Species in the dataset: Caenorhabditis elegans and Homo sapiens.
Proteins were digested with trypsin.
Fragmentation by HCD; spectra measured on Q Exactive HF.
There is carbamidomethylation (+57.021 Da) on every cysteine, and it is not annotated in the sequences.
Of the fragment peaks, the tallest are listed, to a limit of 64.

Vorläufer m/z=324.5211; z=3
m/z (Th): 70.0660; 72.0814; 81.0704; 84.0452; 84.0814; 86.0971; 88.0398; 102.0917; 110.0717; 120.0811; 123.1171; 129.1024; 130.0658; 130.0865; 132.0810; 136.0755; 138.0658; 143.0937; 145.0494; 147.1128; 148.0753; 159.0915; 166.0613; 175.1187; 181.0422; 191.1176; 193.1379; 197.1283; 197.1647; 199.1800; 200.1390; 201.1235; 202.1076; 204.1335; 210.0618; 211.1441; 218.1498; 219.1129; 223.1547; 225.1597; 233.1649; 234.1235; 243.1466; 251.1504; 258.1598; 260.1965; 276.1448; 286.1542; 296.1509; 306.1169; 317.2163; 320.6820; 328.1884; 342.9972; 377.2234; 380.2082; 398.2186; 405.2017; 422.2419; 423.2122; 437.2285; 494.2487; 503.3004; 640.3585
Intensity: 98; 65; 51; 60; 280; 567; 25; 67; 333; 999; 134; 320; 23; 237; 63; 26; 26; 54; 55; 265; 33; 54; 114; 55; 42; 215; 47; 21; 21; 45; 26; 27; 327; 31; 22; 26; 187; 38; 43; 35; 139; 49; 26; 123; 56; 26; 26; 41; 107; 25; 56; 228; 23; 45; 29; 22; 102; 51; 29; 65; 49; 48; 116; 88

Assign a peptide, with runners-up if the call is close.
- AFIHWVAK: very strong, 99%

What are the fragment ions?
  147.11 y1
  218.15 y2
  317.22 y3
  503.30 y4
  640.36 y5
  320.68 y5²⁺
  377.22 y6²⁺
  219.11 b2
  129.10 y1-H2O
  130.09 y1-NH3
  200.14 y2-H2O
  201.12 y2-NH3
  191.12 a2
  223.15 IH-CO internal
  251.15 IH internal
  258.16 WV-CO internal
  286.15 WV internal
  398.22 FIH internal
  423.21 HWV internal
  437.23 IHW internal
  494.25 HWVA internal
  72.08 imm(V)
  84.08 imm(K-NH3)
  86.10 imm(L/I)
  110.07 imm(H)
  120.08 imm(F)
  159.09 imm(W)

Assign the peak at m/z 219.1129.
The ion b2 gives the peak at m/z 219.1129; it corresponds to the first 2 residues (AF), charge 1+.